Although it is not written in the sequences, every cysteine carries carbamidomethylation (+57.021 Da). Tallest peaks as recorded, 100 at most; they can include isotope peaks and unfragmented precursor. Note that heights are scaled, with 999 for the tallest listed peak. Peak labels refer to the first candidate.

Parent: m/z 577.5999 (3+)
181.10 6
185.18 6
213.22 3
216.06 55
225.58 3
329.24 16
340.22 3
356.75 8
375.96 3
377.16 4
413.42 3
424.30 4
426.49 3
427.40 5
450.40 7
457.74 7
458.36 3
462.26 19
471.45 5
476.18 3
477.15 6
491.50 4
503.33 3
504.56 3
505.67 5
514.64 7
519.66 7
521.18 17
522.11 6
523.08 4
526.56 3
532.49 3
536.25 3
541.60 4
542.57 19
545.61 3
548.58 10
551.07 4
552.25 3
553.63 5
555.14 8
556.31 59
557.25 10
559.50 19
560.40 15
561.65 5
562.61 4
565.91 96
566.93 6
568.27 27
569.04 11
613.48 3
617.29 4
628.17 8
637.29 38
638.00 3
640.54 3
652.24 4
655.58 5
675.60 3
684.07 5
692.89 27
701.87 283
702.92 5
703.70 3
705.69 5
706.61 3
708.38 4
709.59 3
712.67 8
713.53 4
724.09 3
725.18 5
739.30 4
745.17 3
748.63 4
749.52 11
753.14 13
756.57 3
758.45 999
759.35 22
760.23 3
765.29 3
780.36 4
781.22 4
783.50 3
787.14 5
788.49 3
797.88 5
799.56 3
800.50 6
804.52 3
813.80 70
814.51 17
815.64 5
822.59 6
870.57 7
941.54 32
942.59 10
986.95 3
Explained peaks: y10 2+ = 637.29; y11 2+ +E = 701.87; y12 2+ +I = 758.45; b2 +SQ = 216.06; y11-H2O 2+ = 692.89
Assignment: SQIEETESDFDR[+10.0083]EK[+8.0142]
Estimated confidence: 60%
Other contenders: n/a
Measured neutral mass: 1729.778 Da

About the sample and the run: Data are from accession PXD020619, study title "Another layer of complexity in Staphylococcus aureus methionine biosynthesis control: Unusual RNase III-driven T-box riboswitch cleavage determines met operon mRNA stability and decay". Source species: Staphylococcus aureus subsp. aureus str. Newman. The study examines how a T-box riboswitch and RNase III/RNase J-mediated RNA decay control the methionine biosynthesis operon metICFE-mdh in Staphylococcus aureus. For proteomics, bacteria grown in chemically defined medium without methionine were given methionine and sampled over time, both for label-free protein quantification and for protein half-life determination by a SILAC-style heavy/light arginine and lysine medium switch. Proteins were digested with trypsin. The method of fragmentation was CID. Fragment m/z values are accurate only to about 0.5.